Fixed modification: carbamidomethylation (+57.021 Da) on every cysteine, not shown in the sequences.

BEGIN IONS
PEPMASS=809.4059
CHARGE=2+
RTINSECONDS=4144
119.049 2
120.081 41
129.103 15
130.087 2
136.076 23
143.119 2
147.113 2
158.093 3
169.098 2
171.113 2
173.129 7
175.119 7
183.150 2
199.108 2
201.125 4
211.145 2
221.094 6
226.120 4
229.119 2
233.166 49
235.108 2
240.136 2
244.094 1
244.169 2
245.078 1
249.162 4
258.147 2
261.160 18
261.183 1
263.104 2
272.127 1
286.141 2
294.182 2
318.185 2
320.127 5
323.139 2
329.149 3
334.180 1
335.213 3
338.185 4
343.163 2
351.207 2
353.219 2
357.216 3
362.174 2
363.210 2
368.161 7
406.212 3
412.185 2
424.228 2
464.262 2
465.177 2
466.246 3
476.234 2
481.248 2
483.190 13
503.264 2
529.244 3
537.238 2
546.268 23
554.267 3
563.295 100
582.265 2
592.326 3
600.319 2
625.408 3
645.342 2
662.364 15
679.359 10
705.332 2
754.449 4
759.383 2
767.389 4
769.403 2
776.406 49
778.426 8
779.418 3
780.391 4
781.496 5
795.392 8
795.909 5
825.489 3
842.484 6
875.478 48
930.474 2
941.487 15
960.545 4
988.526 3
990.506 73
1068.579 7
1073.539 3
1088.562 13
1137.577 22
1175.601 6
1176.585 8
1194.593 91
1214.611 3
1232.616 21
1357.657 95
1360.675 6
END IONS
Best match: FIYGFDVNVPQYR (99%)
Elemental formula: C78H108N18O20; Source protein: Methyltransferase type 11 domain-containing protein (CAALFM_C104910CA, A0A1D8PDG0); Protein positions: 211-223; Protein's organism: Candida albicans; Observed mass: 1616.797 Da; Order not shown by the fragments: F1-I2
Marked peaks: 563.295 [y4], 1357.657 [y11], 1194.593 [y10], 990.506 [y8], 776.406 [y6], 233.166 [a2], 875.478 [y7], 120.081 [immonium F], 136.076 [immonium Y], 546.268 [y4-NH3], 1137.577 [y9], 261.160 [b2], 662.364 [y5], 483.190 [int(YGFD)], 1176.585 [y10-H2O], 368.161 [int(YGF)], 175.119 [y1], 221.094 [int(YG)], 320.127 [int(GFD)], 226.120 [int(PQ)], 338.185 [y2], 466.246 [y3], 406.212 [b3-H2O], 158.093 [y1-NH3], 329.149 [int(DVN)], 759.383 [y6-NH3], 263.104 [int(FD)], 362.174 [int(FDV)], 645.342 [y5-NH3], 235.108 [int(FD-CO)], 481.248 [b4], 424.228 [b3], 334.180 [int(IYG)]

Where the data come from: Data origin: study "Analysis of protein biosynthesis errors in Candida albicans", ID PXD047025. Species of origin: Candida albicans. Glass-bead lysis, then 12% SDS-PAGE with 8 gel fractions per lane and in-gel tryptic digestion. C18 nanoLC with a 92 min gradient on a Q Exactive, DDA top-10 HCD. Reinjections used exclusion lists of the most abundant peptides. Experimental condition: strain: T0; genotype: wild type; material: cells; medium: YPD; time: exponential phase (OD 1.0-1.5). Digestion of the proteins employed trypsin. Data acquired on Q Exactive.